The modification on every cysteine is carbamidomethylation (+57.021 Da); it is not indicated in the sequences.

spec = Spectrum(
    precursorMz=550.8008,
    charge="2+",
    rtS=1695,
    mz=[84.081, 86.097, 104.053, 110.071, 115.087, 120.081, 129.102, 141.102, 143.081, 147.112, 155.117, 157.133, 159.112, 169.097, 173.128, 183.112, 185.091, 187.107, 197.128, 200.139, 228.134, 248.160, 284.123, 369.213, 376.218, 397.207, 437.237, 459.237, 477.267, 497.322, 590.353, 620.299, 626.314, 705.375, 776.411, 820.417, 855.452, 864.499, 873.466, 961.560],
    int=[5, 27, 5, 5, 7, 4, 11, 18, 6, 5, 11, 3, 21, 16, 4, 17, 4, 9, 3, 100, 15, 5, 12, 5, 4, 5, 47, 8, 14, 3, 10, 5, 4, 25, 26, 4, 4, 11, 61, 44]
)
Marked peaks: {"147.112": "y1 +K", "248.160": "y2 +T", "376.218": "y3 +Q", "477.267": "y4 +T", "590.353": "y5 +I", "705.375": "y6 +D", "776.411": "y7 +A", "873.466": "y8 +P", "437.237": "y8 2+", "228.134": "b2 +NL", "129.102": "y1-H2O", "855.452": "y8-H2O", "200.139": "a2", "141.102": "internal PA-CO", "169.097": "internal PA", "284.123": "internal PAD", "397.207": "internal LPAD", "626.314": "internal PADITQ", "84.081": "Imm-K-NH3", "86.097": "Imm-L/I"}
Peptide: NLPADITQTK [99%]
Molecular formula: C47H81N13O17; Calculated mass: 1099.5873 Da; Error: -0.3 ppm; Source protein: U4/U6 snRNA-associated-splicing factor PRP24 (SMACR_05857, A0A8S8ZFR6); Residues: 673-682; Taxon: Sordaria macrospora; Neutral mass: 1099.587 Da; Residues whose order the peaks leave open: N1-L2

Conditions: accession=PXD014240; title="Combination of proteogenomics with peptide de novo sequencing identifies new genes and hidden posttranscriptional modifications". Sample from Sordaria macrospora. Recorded for this sample: strain: R19027 (wild type); genotype: wild type; genome: PRJNA391581; material: mycelium; time: 7 days; medium: BMM liquid medium; method: trypsin digestion, pH 8. Protein digestion was performed with trypsin.